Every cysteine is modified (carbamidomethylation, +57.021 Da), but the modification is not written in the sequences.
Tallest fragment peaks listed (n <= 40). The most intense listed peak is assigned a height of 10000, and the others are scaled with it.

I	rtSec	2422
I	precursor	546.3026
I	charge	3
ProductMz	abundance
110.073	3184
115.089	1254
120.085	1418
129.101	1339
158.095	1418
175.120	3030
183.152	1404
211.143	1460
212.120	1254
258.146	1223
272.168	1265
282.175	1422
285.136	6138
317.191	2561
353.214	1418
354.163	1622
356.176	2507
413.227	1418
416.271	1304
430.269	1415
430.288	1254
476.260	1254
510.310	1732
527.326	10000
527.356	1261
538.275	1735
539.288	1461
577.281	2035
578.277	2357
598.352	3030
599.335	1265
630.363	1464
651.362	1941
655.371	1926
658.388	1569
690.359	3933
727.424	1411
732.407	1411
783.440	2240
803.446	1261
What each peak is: 527.326 (y5), 285.136 (b2), 110.073 (immonium H), 175.120 (y1), 598.352 (y6), 317.191 (y3), 356.176 (b3), 783.440 (y8), 651.362 (b6-H2O), 538.275 (b5-H2O), 510.310 (y5-NH3), 211.143 (internal PI), 158.095 (y1-NH3), 353.214 (internal APIA), 430.269 (y4), 476.260 (y10-NH3 2+)
Top hit: FHALSLGQGQAPIAAR
Estimated confidence: very likely
Mods: none | Formula: C73H117N23O20 | Monoisotopic mass: 1635.8845 Da | Cleavages seen: 8 of 15 | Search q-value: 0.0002 | Measured neutral mass: 1635.886 Da

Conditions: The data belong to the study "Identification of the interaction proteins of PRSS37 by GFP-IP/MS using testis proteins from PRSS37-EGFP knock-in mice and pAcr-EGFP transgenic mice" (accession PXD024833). The sample originates from Mus musculus. Recorded for this sample: material: testis; genotype: PRSS37-EGFP knock-in heterozygous; extract: anti-GFP immunoprecipitation. Proteolysis was carried out with trypsin. Tandem mass spectra were obtained on TripleTOF 5600.